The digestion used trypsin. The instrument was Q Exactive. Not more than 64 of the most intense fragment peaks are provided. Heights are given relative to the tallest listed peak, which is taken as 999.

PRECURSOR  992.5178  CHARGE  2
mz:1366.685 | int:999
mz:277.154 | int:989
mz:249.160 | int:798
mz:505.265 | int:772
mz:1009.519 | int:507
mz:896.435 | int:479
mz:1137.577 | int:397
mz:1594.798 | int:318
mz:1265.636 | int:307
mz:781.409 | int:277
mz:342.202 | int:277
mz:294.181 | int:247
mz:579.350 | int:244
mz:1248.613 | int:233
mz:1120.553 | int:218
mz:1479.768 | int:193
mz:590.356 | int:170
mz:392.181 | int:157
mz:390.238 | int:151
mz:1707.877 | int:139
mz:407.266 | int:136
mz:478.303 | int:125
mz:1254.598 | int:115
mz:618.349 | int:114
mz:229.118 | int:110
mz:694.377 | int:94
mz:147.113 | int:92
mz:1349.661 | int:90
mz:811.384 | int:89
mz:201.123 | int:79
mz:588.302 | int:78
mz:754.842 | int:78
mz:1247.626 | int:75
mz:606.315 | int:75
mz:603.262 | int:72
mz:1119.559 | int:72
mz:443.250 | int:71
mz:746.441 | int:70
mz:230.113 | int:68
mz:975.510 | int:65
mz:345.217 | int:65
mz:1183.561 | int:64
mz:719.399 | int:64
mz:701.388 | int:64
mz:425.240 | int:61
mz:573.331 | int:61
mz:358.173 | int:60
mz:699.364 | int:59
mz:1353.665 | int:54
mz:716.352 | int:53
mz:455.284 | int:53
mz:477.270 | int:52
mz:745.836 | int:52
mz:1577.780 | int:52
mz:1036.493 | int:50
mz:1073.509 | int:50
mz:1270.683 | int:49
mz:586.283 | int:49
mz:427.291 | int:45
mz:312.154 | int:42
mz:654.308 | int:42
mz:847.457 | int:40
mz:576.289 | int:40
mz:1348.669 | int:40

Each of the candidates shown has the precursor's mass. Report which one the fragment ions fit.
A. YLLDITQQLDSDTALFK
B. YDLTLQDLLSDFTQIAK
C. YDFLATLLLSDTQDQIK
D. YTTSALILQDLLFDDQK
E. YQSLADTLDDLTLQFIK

Choice A (YLLDITQQLDSDTALFK).

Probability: 0.99
Explained peaks: 147.113 = y1 | 294.181 = y2 | 407.266 = y3 | 478.303 = y4 | 579.350 = y5 | 694.377 = y6 | 781.409 = y7 | 896.435 = y8 | 1009.519 = y9 | 1137.577 = y10 | 1265.636 = y11 | 1366.685 = y12 | 1479.768 = y13 | 1594.798 = y14 | 1707.877 = y15 | 277.154 = b2 | 390.238 = b3 | 505.265 = b4 | 618.349 = b5 | 719.399 = b6 | 847.457 = b7 | 975.510 = b8 | 1577.780 = b14 | 1119.559 = y10-18 | 1120.553 = y10-17 | 1247.626 = y11-18 | 1248.613 = y11-17 | 1348.669 = y12-18 | 1349.661 = y12-17 | 701.388 = b6-18 | 249.160 = a2 | 477.270 = a4 | 590.356 = a5 | 201.123 = internal LD-28 | 229.118 = internal LD | 230.113 = internal TQ | 342.202 = internal LLD | 358.173 = internal TQQ | 443.250 = internal LDIT | 455.284 = internal LLDI